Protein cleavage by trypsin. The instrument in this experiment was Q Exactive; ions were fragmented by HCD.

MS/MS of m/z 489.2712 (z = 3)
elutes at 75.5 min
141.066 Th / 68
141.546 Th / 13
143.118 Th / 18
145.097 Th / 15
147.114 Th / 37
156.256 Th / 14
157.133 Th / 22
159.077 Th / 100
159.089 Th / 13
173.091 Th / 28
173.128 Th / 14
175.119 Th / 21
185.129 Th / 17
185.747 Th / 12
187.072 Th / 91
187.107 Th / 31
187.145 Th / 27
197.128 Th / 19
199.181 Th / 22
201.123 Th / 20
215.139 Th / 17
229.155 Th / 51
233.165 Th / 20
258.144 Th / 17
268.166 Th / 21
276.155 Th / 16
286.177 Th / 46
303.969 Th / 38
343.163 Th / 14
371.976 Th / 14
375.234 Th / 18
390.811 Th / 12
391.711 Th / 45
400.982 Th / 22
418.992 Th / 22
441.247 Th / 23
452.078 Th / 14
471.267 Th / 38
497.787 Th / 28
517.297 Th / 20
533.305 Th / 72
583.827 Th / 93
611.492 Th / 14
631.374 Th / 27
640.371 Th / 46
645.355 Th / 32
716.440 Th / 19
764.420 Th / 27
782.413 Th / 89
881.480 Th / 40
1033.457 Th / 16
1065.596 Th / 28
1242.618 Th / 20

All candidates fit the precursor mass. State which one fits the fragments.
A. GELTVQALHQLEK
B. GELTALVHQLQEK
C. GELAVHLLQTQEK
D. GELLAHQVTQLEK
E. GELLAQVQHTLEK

Final answer: B, GELTALVHQLQEK. A count of matched b and y ions gives 8 for A, 14 for B, 5 for C, 6 for D and 5 for E.

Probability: 0.99
What each peak is: 145.097 = internal TA-CO, 147.114 = y1, 157.133 = internal AL-CO, 159.077 = a2, 173.091 = internal TA, 185.129 = internal AL, 187.072 = b2, 187.145 = internal LT-CO, 197.128 = internal LT-H2O, 215.139 = internal LT, 258.144 = y2-H2O, 268.166 = internal LTA-H2O, 276.155 = y2, 286.177 = internal LTA, 391.711 = y6++, 441.247 = y7++, 497.787 = y8++, 517.297 = y4, 533.305 = y9++, 583.827 = y10++, 640.371 = y11++, 645.355 = y5, 782.413 = y6, 881.480 = y7, 1065.596 = y9